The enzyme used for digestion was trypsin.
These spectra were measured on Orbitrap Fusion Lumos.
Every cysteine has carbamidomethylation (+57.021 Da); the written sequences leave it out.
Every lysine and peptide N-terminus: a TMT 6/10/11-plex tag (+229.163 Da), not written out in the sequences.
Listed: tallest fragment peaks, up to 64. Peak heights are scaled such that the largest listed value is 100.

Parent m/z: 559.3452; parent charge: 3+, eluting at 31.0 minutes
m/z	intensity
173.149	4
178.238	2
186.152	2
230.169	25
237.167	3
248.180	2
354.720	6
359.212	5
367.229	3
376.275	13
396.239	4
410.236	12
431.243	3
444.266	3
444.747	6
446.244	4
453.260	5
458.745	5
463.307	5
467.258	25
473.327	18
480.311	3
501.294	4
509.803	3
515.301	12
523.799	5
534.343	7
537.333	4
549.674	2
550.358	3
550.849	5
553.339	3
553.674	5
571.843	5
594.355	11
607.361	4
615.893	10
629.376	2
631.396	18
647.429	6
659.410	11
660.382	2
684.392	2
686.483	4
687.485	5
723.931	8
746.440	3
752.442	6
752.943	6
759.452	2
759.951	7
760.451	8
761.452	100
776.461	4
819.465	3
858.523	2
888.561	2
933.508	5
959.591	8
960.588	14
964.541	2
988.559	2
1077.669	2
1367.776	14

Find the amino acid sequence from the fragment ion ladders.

Precursor: m/z 559.3452; charge: 3+; neutral mass: 1675.014 Da.

Stepping through the y ions from the C-terminus, beginning from water plus a proton (19.018):
y1 376.275: +357.257 = K(+229.16)
y2 463.307: +87.032 = S
y3 534.343: +71.036 = A
y4 647.429: +113.086 = L/I
Step from the final y ion to the whole peptide (MH+): 1028.59 = an unresolved gap

From a start of one proton (1.007), the b ions read from the N-terminal end:
b1 359.212: +358.205 = E with the terminal +229.16
b2 446.244: +87.032 = S

Given the precursor mass, the b ion at 446.244 and the y ion at 647.429 break bonds that are 583.36 apart: an unresolved gap

Reading, N- to C-terminus: ES[583.36 Da]LASK (unresolved stretches are given as masses). L = Leu or Ile.

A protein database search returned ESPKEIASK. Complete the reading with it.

Gap 583.36 -> PK[+229.1629]E (583.353)
Peptide mass: 1675.012 Da (calculated).

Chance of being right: 99%
Matched peaks: 376.275 y1 | 463.307 y2 | 534.343 y3 | 647.429 y4 | 615.893 y7++ | 659.410 y8++ | 359.212 b1 | 446.244 b2 | 515.301 b5++ | 571.843 b6++ | 607.361 b7++ | 553.339 parent-H2O+++ | 230.169 whole tag | 553.674 parent-H2O+++ isotope